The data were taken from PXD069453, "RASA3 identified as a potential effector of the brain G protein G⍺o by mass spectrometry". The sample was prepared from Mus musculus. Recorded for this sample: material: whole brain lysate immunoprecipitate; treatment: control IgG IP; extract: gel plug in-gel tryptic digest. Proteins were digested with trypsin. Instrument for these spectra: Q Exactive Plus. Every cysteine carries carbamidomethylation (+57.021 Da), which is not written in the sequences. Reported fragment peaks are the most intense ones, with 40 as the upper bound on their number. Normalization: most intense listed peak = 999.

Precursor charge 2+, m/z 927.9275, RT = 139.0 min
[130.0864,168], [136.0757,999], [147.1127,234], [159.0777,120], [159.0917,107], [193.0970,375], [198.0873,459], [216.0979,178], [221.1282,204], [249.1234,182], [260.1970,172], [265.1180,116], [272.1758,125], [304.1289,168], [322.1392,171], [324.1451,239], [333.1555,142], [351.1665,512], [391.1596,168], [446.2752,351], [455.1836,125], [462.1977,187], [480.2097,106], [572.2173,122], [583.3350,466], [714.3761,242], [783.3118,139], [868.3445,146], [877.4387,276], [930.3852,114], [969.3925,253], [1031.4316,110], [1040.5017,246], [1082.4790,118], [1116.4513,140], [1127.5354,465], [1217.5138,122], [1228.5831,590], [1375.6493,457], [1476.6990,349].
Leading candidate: ASGYTFTSYWMQWVK (prob. 0.99)
Modifications: none; Chemical formula: C89H119N19O23S; Calculated monoisotopic mass: 1853.8447 Da; Mass error: -2.3 ppm; Intensity explained: 58%; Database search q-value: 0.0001; Observed mass: 1853.840 Da; Order not shown by the fragments: A1-S2, W10-V14
Peak assignments: 130.0864: y1-17 | 136.0757: Y immonium | 147.1127: y1 | 159.0777: b2 | 159.0917: W immonium | 198.0873: b3-18 | 216.0979: b3 | 221.1282: internal TF-28 | 249.1234: internal TF | 265.1180: internal YT | 304.1289: internal GYT-18 | 322.1392: internal GYT | 462.1977: b5-18 | 480.2097: b5 | 877.4387: y6 | 1040.5017: y7 | 1127.5354: y8 | 1228.5831: y9 | 1375.6493: y10 | 1476.6990: y11